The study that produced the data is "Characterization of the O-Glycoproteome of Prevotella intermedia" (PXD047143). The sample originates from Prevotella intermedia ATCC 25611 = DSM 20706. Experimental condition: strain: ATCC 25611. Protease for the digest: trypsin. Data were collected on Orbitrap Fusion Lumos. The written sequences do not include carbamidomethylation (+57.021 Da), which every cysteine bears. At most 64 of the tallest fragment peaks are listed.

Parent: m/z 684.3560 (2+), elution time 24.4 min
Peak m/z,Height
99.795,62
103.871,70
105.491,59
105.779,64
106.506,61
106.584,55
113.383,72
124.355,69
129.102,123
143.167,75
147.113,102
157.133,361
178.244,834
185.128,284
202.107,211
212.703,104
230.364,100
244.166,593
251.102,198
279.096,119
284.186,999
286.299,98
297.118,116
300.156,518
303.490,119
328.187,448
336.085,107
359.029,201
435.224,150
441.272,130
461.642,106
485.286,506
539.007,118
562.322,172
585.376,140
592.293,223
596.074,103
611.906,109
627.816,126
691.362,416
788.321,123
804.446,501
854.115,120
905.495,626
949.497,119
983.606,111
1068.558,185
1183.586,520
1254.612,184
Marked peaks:
147.113  y1+ +K
562.322  y5+
691.362  y6+ +E
804.446  y7+ +I
905.495  y8+ +T
1068.558  y9+ +Y
1183.586  y10+ +D
592.293  y10++
1254.612  y11+ +A
627.816  y11++
185.128  b2+ +LA
300.156  b3+ +D
129.102  y1-H2O+
157.133  a2+
Putative peptide: LADYTIESEAKK
Match confidence: almost certain, 99%
Modified residues: none
Elemental formula: C60H98N14O22
Monoisotopic mass: 1366.6980 Da
Precursor mass error: -0.4 ppm
Matched intensity: 39%
Bonds covered: 8 of 11
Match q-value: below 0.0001
Measured neutral mass: 1366.697 Da
Residues the ladder does not order: S8-K11